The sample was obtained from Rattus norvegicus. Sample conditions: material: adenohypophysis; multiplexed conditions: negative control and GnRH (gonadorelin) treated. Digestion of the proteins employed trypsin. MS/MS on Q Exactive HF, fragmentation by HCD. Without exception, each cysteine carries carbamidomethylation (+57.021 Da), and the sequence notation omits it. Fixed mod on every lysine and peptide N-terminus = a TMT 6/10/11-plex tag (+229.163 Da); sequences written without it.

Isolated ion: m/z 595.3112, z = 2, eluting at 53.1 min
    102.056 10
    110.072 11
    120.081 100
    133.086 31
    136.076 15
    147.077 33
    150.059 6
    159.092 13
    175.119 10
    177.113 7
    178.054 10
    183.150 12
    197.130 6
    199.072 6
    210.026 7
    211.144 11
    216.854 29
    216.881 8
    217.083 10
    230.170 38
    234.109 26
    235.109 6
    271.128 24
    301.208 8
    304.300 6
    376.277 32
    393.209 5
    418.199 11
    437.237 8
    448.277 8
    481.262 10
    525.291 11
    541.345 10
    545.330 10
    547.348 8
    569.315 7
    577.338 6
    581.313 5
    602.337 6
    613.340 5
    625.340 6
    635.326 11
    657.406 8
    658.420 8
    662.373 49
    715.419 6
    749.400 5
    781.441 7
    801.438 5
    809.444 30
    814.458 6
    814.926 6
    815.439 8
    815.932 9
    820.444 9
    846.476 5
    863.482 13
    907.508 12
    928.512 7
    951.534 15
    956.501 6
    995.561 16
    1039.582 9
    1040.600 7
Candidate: AFVDFFSQ
Estimated confidence: 99%
Close rivals: none
PTMs: only the fixed ones
Monoisotopic mass: 1188.6018 Da
Precursor mass error: +5.1 ppm
Matched intensity: 39%
Bonds covered: 7 of 7
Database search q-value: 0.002
Source protein: Very-long-chain 3-oxoacyl-CoA reductase (Hsd17b12, Q6P7R8)
Residues: 207-214
Neutral mass: 1188.608 Da
Cleavage: one end was not made by the enzyme
Residues whose order the peaks leave open: none
Ion assignments:
120.081,immonium F
662.373,b4
230.170,intact tag
147.077,y1
809.444,b5
234.109,y2
217.083,y2-NH3
547.348,b3
301.208,b1
448.277,b2
928.512,a6
781.441,a5
956.501,b6